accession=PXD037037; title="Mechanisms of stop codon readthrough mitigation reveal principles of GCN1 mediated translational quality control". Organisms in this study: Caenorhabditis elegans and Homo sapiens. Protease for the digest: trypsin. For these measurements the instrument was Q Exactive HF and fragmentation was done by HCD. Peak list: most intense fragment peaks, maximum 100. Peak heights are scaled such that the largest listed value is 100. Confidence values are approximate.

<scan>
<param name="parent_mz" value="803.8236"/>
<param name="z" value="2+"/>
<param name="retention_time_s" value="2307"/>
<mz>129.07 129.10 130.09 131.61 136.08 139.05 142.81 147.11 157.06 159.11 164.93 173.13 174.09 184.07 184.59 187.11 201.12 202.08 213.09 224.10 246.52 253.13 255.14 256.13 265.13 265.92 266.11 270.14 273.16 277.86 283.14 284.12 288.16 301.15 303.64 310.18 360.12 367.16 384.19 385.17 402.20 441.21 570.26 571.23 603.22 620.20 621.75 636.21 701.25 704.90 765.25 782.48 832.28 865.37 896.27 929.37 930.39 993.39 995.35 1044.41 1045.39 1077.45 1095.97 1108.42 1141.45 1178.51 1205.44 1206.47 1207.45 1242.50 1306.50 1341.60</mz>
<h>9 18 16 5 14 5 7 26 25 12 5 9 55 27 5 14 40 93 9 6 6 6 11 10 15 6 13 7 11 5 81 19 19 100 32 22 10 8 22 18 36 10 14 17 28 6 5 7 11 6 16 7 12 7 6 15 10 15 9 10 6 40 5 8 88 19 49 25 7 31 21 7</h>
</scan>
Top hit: NSVTPDM(ox)M(ox)EEMYK (confidence 0.99)
Theoretical neutral mass: 1605.6361 Da; Source protein: Large ribosomal subunit protein uL18 (RPL5, P46777); Organism: Homo sapiens; Observed mass: 1605.633 Da; Stretches of unproven order: N1-S2, P5-D6, M7-E9
Ion assignments: 129.10 (y1-H2O), 130.09 (y1-NH3), 136.08 (imm. Y), 147.11 (y1), 159.11 (internal SV-CO), 173.13 (internal VT-CO), 174.09 (a2), 184.07 (b2-H2O), 187.11 (internal SV), 201.12 (internal VT), 202.08 (b2), 213.09 (internal PD), 270.14 (internal SVT-H2O), 273.16 (a3), 283.14 (b3-H2O), 284.12 (b3-NH3), 288.16 (internal SVT), 301.15 (b3), 310.18 (y2), 360.12 (internal PDM(ox)), 384.19 (b4-H2O), 385.17 (b4-NH3), 402.20 (b4), 441.21 (y3), 570.26 (y4), 571.23 (y9-CH4SO²⁺), 603.22 (y9²⁺), 765.25 (internal PDM(ox)M(ox)EE), 929.37 (y7-CH4SO), 993.39 (y7), 1141.45 (y9-CH4SO), 1205.44 (y9), 1242.50 (y10-CH4SO), 1306.50 (y10)